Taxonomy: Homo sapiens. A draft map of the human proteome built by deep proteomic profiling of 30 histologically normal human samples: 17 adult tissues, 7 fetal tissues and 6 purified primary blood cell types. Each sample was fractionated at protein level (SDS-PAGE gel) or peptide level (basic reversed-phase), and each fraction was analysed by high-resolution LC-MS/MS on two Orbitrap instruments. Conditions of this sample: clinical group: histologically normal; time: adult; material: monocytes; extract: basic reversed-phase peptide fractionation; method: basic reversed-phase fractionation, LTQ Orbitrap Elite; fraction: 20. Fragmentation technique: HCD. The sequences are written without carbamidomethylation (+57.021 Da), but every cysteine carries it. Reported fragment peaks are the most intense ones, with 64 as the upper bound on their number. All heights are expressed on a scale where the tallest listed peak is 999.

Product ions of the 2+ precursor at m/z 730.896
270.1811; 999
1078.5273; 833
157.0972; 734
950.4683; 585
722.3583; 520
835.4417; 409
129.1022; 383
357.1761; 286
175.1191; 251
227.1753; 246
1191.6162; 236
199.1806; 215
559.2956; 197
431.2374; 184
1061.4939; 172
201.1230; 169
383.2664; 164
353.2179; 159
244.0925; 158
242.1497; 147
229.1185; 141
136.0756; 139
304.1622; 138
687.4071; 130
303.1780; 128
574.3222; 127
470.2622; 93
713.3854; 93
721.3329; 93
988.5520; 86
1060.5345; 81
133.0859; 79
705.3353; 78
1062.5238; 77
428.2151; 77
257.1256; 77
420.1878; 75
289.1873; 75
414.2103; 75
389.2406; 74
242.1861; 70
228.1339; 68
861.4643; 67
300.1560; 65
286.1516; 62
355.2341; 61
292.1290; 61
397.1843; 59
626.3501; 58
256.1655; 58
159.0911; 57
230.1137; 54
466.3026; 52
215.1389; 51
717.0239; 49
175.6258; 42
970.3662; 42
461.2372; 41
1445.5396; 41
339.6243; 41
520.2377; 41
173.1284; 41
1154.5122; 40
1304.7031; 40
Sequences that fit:
1. (carb)-LLIQDIYQQQR | high, 99%
Modified residues: carbamylation on the N-terminus
Chemical formula: C64H105N19O20
Monoisotopic mass: 1459.7783 Da
Peaks accounted for:
a1	129.10
immonium Y	136.08
b1	157.10
y1	175.12
LI-CO internal	199.18
DI-CO internal	201.12
LI internal	227.18
DI internal	229.12
IQ internal	242.15
a2	242.19
QD internal	244.09
QQ internal	257.13
b2	270.18
y2-NH3	286.15
YQ internal	292.13
y2	303.18
LIQ internal	355.23
IQD internal	357.18
b3	383.27
y3-NH3	414.21
YQQ internal	420.19
y3	431.24
LIQD internal	470.26
QDIY internal	520.24
y4	559.30
b5	626.35
y5-NH3	705.34
y5	722.36
y6	835.44
y7	950.47
y8-NH3	1061.49
y8	1078.53
y9	1191.62
y10	1304.70